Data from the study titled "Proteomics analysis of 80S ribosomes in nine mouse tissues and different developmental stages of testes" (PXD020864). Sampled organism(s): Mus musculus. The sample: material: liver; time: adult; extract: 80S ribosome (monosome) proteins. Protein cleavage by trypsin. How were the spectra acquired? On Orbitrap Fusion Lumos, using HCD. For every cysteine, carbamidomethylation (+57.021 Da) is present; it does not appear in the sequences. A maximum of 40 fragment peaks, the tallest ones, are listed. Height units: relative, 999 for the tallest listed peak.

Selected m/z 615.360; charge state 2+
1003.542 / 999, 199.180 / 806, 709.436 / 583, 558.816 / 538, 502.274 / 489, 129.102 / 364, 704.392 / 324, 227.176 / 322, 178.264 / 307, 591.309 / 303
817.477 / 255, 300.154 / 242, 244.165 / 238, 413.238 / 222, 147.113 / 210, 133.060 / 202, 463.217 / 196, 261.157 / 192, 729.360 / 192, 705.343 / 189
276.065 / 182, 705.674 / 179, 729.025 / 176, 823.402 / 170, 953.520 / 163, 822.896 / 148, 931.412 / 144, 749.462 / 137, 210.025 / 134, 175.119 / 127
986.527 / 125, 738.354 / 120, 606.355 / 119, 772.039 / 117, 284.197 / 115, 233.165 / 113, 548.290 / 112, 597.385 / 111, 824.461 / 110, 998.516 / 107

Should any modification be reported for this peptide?
None.

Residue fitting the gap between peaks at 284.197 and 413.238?
Gap of 129.041 observed, consistent with residue mass 129.043 for glutamate (E).

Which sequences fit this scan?
  LLGELLKDNSK (confident)

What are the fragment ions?
  147.113 y(1) +K
  463.217 y(4) +DNS
  591.309 y(5) +K
  704.392 y(6) +L
  817.477 y(7) +L
  1003.542 y(9) +GE
  502.274 y(9)^2
  558.816 y(10)^2 +L
  227.176 b(2) +LL
  284.197 b(3) +G
  413.238 b(4) +E
  129.102 y(1)-H2O
  199.180 a(2)
  606.355 parent-H2O^2
  300.154 int. LGE

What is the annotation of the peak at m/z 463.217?
The ion y(4) gives the peak at m/z 463.217; it corresponds to the last 4 residues (DNSK), charge 1+.